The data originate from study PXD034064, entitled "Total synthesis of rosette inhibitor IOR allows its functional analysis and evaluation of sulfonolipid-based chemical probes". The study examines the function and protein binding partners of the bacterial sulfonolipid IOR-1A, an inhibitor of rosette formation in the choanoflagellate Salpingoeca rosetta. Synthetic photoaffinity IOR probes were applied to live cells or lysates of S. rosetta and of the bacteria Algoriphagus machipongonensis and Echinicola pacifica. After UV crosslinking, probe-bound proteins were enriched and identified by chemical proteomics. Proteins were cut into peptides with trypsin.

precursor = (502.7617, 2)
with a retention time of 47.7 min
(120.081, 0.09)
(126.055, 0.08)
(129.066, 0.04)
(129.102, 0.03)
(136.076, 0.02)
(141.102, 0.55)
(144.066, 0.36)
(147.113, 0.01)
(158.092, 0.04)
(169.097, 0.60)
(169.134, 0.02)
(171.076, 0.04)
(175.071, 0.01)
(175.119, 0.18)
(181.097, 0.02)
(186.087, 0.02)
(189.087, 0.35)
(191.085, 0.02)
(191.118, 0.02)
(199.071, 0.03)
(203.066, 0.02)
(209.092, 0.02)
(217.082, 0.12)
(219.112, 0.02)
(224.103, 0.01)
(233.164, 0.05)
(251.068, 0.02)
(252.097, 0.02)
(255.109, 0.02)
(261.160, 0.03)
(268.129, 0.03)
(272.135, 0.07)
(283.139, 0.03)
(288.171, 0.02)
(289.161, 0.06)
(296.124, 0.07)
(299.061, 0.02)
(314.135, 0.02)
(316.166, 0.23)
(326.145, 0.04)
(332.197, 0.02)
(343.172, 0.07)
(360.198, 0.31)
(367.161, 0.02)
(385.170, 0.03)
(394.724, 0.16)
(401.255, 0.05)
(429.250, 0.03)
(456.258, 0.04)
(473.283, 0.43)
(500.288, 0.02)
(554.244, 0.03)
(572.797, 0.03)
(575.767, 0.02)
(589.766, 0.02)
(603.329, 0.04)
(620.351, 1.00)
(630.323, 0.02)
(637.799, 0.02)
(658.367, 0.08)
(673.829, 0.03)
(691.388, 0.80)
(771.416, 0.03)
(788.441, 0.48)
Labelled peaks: {"175.12": "y1 +R", "289.16": "y2 +N", "360.20": "y3 +A", "473.28": "y4 +I", "620.35": "y5 +F", "691.39": "y6 +A", "788.44": "y7 +P", "394.72": "y7++", "217.08": "b2 +DT", "314.14": "b3 +P", "385.17": "b4 +A", "158.09": "y1-NH3", "272.14": "y2-NH3", "343.17": "y3-NH3", "456.26": "y4-NH3", "603.33": "y5-NH3", "771.42": "y7-NH3", "199.07": "b2-H2O", "296.12": "b3-H2O", "367.16": "b4-H2O", "189.09": "a2", "141.10": "PA-CO internal", "169.10": "PA internal", "186.09": "AN internal", "191.12": "AF-CO internal", "219.11": "AF internal", "233.16": "FI-CO internal", "261.16": "FI internal", "316.17": "PAF internal", "332.20": "AFI internal", "429.25": "PAFI internal", "500.29": "PAFIA internal", "120.08": "Imm-F"}
Peptide: DTPAFIANR (99%)
Modifications: none
Precursor mass error: +0.2 ppm
Matched intensity: 84%
Backbone bonds with an ion: 7 of 8
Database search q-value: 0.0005
Residues whose order the peaks leave open: D1-T2